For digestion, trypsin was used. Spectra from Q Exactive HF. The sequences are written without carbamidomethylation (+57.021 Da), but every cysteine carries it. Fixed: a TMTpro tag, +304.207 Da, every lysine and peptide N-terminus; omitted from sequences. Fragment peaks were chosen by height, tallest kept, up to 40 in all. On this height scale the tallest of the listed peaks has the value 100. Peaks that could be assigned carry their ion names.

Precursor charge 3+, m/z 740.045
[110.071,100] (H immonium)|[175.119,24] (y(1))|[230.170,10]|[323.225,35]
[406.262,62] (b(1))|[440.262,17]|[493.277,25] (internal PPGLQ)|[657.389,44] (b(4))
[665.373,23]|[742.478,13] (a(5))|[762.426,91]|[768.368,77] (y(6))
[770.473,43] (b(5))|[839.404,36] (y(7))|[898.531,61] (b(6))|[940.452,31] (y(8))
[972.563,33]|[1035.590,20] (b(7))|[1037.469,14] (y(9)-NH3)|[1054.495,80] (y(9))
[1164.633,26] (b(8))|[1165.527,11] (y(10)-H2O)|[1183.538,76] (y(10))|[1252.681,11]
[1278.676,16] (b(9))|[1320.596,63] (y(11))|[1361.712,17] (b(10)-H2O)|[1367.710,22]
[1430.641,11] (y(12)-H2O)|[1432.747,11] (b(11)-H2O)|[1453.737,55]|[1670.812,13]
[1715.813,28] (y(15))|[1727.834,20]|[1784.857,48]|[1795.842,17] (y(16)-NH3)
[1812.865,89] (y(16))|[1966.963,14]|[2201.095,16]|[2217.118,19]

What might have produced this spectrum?
TPPGLQHENTAPADYFR - 0.99

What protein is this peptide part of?
Nucleoporin p58/p45 (Nup58, P70581), residues 317 to 333 (shared; other genes: 1).

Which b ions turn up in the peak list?
b1, b4, b5, b6, b7, b8 and b9.